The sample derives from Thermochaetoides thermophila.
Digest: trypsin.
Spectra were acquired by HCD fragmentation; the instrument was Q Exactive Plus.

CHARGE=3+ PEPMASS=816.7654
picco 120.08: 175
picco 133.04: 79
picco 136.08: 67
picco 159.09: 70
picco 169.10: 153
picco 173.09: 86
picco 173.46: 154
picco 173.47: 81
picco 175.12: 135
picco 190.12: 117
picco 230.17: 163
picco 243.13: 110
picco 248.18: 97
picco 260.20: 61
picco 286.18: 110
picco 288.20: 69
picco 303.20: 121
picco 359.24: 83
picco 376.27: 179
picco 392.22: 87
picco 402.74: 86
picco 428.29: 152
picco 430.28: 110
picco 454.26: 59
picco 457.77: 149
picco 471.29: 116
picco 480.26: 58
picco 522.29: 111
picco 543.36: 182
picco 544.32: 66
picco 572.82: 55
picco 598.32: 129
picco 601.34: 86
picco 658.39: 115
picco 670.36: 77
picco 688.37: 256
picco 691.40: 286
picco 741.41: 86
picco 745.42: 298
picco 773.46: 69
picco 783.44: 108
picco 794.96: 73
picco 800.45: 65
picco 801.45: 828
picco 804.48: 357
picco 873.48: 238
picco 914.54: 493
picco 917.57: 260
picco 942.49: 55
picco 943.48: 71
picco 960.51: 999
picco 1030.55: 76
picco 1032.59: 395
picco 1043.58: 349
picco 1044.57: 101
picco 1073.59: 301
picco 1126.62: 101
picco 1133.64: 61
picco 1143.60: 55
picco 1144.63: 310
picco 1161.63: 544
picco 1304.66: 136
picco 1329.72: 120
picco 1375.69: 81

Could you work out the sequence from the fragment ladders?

At charge 3+, a precursor m/z of 816.7654 gives a neutral mass of 2447.274 Da.

y ladder from the C-terminus, baseline water + proton = 19.018:
y1 175.12: +156.10 = R
y2 288.20: +113.08 = L/I
y3 359.24: +71.04 = A
y4 430.28: +71.04 = A
y5 543.36: +113.08 = L/I
y6 658.39: +115.03 = D
y7 745.42: +87.03 = S
y8 873.48: +128.06 = Q
y9 960.51: +87.03 = S
y10 1073.59: +113.08 = L/I
Difference between MH+ and the last y ion: 1374.69 = an unassigned stretch

Reading from the N-terminal end, the b series starts at a proton (1.007):
b(n) 601.34: +600.33 = an unassigned stretch
b(n) 688.37: +87.03 = S
b(n) 801.45: +113.08 = L/I
b(n) 914.54: +113.09 = L/I
b(n) 1043.58: +129.04 = E
b(n) 1144.63: +101.05 = T
b(n) 1304.66: +160.03 = C(+57.02)
b(n) 1375.69: +71.03 = A

Partial sequence: <gap 600.33>SLLETC[+57.0215]ALSQSDLAALR. L is written for L/I.

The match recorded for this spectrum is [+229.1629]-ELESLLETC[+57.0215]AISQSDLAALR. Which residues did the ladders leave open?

600.33: [+229.1629]-ELE, 600.332 by calculation
The whole peptide comes to 2447.278 Da, against 2447.274 measured.

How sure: firm, 99%
Matched peaks:
- imm. C(cam), 133.04
- y1, 175.12
- whole tag, 230.17
- LE internal, 243.13
- y2, 288.20
- y3, 359.24
- y4, 430.28
- y5, 543.36
- y11++, 572.82
- b3, 601.34
- y6, 658.39
- b4-H2O, 670.36
- b4, 688.37
- y7, 745.42
- a5, 773.46
- b5-H2O, 783.44
- b5, 801.45
- y8, 873.48
- b6, 914.54
- y9-H2O, 942.49
- y9-NH3, 943.48
- y9, 960.51
- b7, 1043.58
- y10, 1073.59
- b8-H2O, 1126.62
- b8, 1144.63
- b9, 1304.66
- b10, 1375.69